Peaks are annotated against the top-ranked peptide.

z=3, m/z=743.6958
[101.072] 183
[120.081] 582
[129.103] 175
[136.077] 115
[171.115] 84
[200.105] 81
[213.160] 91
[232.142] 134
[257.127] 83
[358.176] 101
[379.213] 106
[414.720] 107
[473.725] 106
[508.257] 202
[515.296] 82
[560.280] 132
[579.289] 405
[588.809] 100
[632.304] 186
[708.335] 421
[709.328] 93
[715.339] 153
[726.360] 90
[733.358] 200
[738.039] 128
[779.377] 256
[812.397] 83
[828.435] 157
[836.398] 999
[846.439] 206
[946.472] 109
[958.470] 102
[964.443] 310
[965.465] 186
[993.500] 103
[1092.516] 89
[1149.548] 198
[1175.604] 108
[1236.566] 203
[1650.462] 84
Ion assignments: 232.142: y2+ +GR, 379.213: y3+ +F, 508.257: y4+ +E, 579.289: y5+ +A, 708.335: y6+ +E, 779.377: y7+ +A, 836.398: y8+ +G, 964.443: y9+ +Q, 1092.516: y11+ +GA, 1149.548: y12+ +G, 1236.566: y13+ +S, 632.304: b6+, 733.358: b7+ +T, 846.439: b8+ +L, 993.500: b9+ +F, 473.725: y9-H2O++, 715.339: b7-H2O+, 828.435: b8-H2O+, 171.115: a2+, 200.105: internal AQ, 257.127: internal GAQ, 101.072: imm(Q), 120.081: imm(F)
Top hit: PTATNFTLFSGGAQGAEAEFGR
Assignment confidence: 0.99
Other candidates: none close
Modifications: none; Formula: C98H145N27O33; Theoretical neutral mass: 2228.0498 Da; Bond coverage: 14 of 21; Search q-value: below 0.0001; Protein: Uncharacterized protein (C3Y92_16525, A0A4P6HRC0); Residues: 2-23

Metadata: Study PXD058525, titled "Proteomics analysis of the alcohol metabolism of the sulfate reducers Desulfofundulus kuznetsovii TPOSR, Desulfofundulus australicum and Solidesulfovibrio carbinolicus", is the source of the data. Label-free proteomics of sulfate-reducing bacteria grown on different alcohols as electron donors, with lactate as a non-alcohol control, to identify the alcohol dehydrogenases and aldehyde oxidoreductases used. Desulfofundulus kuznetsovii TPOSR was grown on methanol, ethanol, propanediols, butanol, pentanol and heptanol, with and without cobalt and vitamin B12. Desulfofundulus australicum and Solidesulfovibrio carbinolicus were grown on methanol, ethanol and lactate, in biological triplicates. Protease used: trypsin. The peptide ions were fragmented by HCD; the mass spectrometer was Orbitrap Exploris 480.